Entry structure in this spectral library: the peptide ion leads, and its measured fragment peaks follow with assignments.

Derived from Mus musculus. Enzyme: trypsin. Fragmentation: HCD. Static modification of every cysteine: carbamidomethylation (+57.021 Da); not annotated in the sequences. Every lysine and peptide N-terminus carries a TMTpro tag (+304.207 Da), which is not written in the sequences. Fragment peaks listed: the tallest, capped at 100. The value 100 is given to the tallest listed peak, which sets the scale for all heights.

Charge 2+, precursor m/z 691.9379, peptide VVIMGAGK
(1329.5912,4)
(1227.7517,46)
(1226.7474,36)
(1225.7467,25)
(1222.7336,100)
(1221.7333,65)
(1221.6259,3)
(1220.7434,20)
(1204.7139,4)
(1153.7086,11)
(1150.7023,6)
(1078.6598,12)
(1045.3850,3)
(979.6690,5)
(979.5920,57) [y(7)]
(932.5574,9) [b(7)]
(880.5233,45) [y(6)]
(875.5349,16) [b(6)]
(818.4589,4)
(804.4984,12) [b(5)]
(767.4396,54) [y(5)]
(747.4747,36) [b(4)]
(638.3909,8)
(636.3997,57) [y(4)]
(616.4351,55) [b(3)]
(607.3054,4)
(588.4382,7) [a(3)]
(579.3790,16) [y(3)]
(541.4883,3)
(534.4553,3)
(508.3408,24) [y(2)]
(503.3514,63) [b(2)]
(489.5745,3)
(477.9185,3)
(475.3559,4) [a(2)]
(451.3199,10) [y(1)]
(442.8641,3)
(404.2827,82) [b(1)]
(376.2874,27) [a(1)]
(305.2142,20) [cleaved tag]
(278.6348,3)
(276.9218,3)
(266.6902,4)
(243.6579,3)
(233.1806,9)
(232.1765,9)
(230.1702,21)
(179.1695,5)
(177.1822,3)
(140.4416,3)
(135.8599,5)
(135.7493,3)
Match probability: 0.99